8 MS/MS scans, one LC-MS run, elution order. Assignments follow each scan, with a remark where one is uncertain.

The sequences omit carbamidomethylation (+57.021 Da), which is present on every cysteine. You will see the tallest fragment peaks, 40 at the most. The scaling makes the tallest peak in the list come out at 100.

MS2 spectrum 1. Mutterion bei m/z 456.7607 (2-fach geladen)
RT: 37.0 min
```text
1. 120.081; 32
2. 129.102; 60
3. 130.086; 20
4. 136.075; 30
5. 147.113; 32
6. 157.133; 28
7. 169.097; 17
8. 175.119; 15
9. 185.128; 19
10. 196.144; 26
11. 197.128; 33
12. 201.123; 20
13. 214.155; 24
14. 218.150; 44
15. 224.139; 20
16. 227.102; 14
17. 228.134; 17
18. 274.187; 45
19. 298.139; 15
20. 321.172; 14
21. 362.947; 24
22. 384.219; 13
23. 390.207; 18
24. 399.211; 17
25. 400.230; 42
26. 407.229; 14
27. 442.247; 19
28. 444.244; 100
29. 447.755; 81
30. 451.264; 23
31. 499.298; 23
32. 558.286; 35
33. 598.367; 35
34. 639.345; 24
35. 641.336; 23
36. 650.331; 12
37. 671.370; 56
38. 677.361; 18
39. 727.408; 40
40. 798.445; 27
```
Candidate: QLLNPEAK
Confidence: probable, 95%
Precursor mass error: -0.9 ppm
Share of listed intensity explained: 51%
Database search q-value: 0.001
From protein: L-type lectin-like domain-containing protein (CAALFM_C207810WA, Q5A2K5)
Order not fixed by the main ion series: Q1-L2, P5-E6
Explained peaks: 129.10: y1-18, 130.09: y1-17, 147.11: y1, 201.12: y2-17, 214.16: a2, 218.15: y2, 224.14: b2-18, 227.10: int PE, 228.13: int LN, 298.14: int PEA, 384.22: y7-17^2, 444.24: y4, 447.76: precursor-18^2, 451.26: b4-18, 558.29: y5, 671.37: y6, 677.36: b6-18

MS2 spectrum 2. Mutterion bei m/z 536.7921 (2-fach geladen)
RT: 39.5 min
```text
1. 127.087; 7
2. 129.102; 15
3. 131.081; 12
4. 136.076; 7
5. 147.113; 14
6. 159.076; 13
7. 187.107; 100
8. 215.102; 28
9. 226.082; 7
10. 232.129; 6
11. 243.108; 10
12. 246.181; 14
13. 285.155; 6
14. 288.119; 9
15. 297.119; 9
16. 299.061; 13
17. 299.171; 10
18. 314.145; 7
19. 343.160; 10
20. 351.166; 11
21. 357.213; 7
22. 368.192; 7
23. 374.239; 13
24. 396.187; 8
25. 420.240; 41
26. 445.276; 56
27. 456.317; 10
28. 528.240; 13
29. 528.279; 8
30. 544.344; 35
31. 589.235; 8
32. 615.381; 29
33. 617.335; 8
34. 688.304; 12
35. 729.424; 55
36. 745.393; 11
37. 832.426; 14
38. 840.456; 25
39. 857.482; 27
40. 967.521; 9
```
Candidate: none found

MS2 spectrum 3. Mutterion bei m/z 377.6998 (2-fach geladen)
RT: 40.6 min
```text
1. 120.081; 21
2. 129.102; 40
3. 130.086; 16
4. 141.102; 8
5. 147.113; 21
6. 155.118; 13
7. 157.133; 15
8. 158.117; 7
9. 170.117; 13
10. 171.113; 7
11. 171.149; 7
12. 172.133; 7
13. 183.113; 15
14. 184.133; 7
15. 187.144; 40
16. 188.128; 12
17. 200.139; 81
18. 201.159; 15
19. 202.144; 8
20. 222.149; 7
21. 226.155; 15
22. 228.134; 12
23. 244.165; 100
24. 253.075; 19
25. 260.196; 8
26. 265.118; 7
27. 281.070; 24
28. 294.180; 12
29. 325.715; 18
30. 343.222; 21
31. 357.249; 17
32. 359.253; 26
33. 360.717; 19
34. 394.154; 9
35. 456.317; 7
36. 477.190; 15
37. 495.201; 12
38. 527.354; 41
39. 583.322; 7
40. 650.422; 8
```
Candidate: unidentified

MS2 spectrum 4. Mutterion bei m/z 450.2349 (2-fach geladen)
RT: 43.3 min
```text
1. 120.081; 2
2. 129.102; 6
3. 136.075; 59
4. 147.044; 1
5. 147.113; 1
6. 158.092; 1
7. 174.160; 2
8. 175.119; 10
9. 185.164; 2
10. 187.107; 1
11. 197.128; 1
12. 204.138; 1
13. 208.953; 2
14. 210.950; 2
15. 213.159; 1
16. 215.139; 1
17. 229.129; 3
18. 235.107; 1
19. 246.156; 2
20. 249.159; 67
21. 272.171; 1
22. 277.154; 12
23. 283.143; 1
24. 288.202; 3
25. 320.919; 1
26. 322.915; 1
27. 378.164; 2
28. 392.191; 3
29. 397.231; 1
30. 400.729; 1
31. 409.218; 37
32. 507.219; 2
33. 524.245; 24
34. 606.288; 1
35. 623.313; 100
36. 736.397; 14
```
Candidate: YIVDYAR
Confidence: confident, 98%
Precursor mass error: +0.4 ppm
Share of listed intensity explained: 92%
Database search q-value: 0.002
Order not fixed by the main ion series: none
Explained peaks: 136.08: imm Y, 158.09: y1-17, 175.12: y1, 185.16: int IV-28, 213.16: int IV, 229.13: y2-17, 235.11: int YA, 246.16: y2, 249.16: a2, 277.15: b2, 378.16: int VDY, 392.19: y3-17, 409.22: y3, 507.22: y4-17, 524.25: y4, 606.29: y5-17, 623.31: y5, 736.40: y6

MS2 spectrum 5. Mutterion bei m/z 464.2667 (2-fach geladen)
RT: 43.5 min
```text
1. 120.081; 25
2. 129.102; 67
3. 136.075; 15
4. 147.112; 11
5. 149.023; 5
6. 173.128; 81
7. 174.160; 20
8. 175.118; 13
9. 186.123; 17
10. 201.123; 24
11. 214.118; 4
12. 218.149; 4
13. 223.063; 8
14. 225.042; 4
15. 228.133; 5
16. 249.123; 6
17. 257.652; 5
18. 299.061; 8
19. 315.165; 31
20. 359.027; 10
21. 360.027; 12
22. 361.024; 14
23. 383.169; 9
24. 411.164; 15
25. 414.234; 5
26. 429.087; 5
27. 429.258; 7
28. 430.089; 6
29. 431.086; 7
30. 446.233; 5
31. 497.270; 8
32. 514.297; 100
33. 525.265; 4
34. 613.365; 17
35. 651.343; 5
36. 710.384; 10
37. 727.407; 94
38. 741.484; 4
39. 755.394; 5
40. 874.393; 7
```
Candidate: SINVPIER
Confidence: likely, 75%
Explained peaks: 173.13: a2, 175.12: y1, 186.12: int NV-28, 201.12: b2, 214.12: int NV, 228.13: int IN, 257.65: y4^2, 315.17: b3, 414.23: b4, 497.27: y4-17, 514.30: y4, 613.37: y5, 710.38: y6-17, 727.41: y6

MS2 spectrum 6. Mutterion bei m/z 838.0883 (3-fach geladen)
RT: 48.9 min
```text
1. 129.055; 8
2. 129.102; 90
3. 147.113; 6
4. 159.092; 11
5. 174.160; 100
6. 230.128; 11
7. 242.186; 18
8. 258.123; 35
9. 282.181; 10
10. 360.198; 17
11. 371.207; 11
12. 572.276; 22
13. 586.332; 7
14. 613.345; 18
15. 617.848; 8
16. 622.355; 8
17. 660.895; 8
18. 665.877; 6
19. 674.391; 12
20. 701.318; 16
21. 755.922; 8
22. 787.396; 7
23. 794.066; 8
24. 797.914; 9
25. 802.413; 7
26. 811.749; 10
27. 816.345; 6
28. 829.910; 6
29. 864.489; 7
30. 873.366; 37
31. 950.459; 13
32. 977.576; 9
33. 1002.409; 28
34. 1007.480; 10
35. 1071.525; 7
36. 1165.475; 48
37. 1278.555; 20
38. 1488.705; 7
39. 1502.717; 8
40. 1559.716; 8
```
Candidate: WAIKNPDKPAIIYEGDEPDQGR
Confidence: confident, 99%
Precursor mass error: +1.5 ppm
Share of listed intensity explained: 55%
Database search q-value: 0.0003
Order not fixed by the main ion series: W1-A2, P6-I11, P18-D19, Q20-R22
Explained peaks: 159.09: imm W, 230.13: a2, 242.19: int IK, 258.12: b2, 282.18: int PAI, 360.20: y3, 371.21: b3, 572.28: y5, 613.35: b5, 617.85: b11^2, 622.36: int PDKPAI, 665.88: b12-17^2, 674.39: b12^2, 701.32: y6, 755.92: b13^2, 816.35: y7, 873.37: y8, 950.46: y17^2, 1002.41: y9, 1007.48: y18^2, 1071.53: y19^2, 1165.48: y10, 1278.56: y11

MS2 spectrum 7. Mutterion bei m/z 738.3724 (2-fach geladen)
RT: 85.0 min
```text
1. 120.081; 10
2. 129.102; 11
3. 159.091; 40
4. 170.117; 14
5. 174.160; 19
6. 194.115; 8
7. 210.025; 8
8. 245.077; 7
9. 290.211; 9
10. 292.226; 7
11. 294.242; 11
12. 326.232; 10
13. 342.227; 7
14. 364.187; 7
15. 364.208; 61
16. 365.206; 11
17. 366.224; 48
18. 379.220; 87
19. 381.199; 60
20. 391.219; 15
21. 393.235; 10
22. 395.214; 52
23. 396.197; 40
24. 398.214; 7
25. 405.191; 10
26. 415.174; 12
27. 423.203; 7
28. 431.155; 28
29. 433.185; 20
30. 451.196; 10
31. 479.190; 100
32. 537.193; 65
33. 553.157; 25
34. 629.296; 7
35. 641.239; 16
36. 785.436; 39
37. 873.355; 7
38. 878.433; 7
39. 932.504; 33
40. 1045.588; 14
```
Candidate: DEWIFPIADELK
Confidence: likely, 70%
Explained peaks: 120.08: imm F, 129.10: y1-18, 159.09: imm W, 245.08: b2, 431.16: b3, 785.44: y7, 932.50: y8, 1045.59: y9

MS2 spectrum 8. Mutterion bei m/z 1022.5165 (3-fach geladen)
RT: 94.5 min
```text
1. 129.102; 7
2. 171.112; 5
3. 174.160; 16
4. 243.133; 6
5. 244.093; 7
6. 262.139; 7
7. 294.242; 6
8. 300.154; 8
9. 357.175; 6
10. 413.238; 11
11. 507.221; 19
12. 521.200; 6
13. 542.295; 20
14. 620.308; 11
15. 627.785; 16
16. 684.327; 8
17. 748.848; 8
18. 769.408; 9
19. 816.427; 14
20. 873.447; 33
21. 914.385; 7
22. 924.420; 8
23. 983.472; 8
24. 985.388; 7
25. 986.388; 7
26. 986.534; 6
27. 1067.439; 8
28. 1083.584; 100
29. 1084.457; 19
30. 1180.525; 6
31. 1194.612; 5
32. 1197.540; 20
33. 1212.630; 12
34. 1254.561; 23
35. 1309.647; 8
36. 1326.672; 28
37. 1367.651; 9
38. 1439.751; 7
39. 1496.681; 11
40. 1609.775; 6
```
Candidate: not identified

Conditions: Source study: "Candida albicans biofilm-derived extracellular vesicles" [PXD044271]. In terms of species, the sample is from Candida albicans. Proteomic identification of proteins carried by extracellular vesicles isolated from 48-h biofilms of Candida albicans, used to study the vesicles' roles in caspofungin tolerance, biofilm detachment and proteolytic activity. The deposited run covers vesicles from strain SC5314. Cleaved with trypsin. Recorded on Q Exactive HF.